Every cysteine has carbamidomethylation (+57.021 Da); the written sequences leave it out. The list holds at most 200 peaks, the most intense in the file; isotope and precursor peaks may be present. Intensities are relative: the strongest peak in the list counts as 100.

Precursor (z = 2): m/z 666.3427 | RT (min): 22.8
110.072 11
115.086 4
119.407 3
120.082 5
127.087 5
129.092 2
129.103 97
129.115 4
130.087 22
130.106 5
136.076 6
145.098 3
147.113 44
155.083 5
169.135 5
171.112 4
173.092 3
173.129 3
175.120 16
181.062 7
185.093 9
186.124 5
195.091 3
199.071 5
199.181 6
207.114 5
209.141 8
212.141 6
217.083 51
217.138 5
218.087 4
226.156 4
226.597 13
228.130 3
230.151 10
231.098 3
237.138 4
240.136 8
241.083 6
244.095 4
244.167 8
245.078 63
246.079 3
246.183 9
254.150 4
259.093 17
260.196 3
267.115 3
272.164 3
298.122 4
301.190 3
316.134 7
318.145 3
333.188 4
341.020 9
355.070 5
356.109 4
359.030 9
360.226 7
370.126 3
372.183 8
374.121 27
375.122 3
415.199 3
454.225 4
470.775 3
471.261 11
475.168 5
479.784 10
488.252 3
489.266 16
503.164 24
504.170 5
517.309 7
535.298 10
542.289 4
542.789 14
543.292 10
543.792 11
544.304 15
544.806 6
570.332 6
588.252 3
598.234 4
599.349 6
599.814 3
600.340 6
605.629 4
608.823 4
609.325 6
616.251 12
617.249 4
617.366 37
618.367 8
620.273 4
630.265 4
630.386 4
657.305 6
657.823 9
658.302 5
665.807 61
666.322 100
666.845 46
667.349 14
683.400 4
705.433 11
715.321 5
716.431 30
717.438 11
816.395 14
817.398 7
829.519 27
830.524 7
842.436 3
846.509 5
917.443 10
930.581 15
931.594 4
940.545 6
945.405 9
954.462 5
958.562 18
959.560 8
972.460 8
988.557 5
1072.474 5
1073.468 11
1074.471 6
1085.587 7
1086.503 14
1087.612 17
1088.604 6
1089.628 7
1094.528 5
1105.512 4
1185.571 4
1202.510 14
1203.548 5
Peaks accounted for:
129.10,y1-H2O
130.09,y1-NH3
130.11,y1-H2O 13C
147.11,y1
217.08,a2
218.09,a2 13C
231.10,internal EE-CO
241.08,internal EE-H2O
244.10,internal EN
245.08,b2
246.08,b2 13C
246.18,y2
259.09,internal EE
356.11,b3-H2O
360.23,y3
374.12,b3
375.12,b3 13C
470.78,y8-H2O 2+
471.26,y4-H2O
475.17,a4
479.78,y8 2+
489.27,y4
503.16,b4
504.17,b4 13C
535.30,y9-H2O 2+
544.30,y9 2+
544.81,y9 2+ 13C
588.25,a5
598.23,b5-H2O
599.35,y5-H2O
600.34,y5-NH3
608.82,y10 2+
609.33,y10 2+ 13C
616.25,b5
617.25,b5 13C
617.37,y5
618.37,y5 13C
657.82,precursor-NH3 2+
715.32,b6
716.43,y6
717.44,y6 13C
829.52,y7
830.52,y7 13C
940.55,y8-H2O
958.56,y8
959.56,y8 13C
972.46,b8
1086.50,b9
1087.61,y9
1185.57,b10
Matches:
1. DEEELVKENVK	99%
Calculated monoisotopic mass: 1330.6616 Da
Share of listed intensity explained: 50%
Backbone bonds with an ion: 10 of 10
Protein match: Oxygen-evolving enhancer protein 1-1, chloroplastic (PSBO1, P23321)
Species: Arabidopsis thaliana
Observed mass: 1330.671 Da
Cleavage: one end was not made by the enzyme

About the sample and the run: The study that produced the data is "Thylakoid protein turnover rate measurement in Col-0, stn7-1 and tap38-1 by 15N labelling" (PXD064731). Species sampled: Arabidopsis thaliana. The protein sample was treated with trypsin for digestion. Acquired on Orbitrap Exploris 240 with HCD.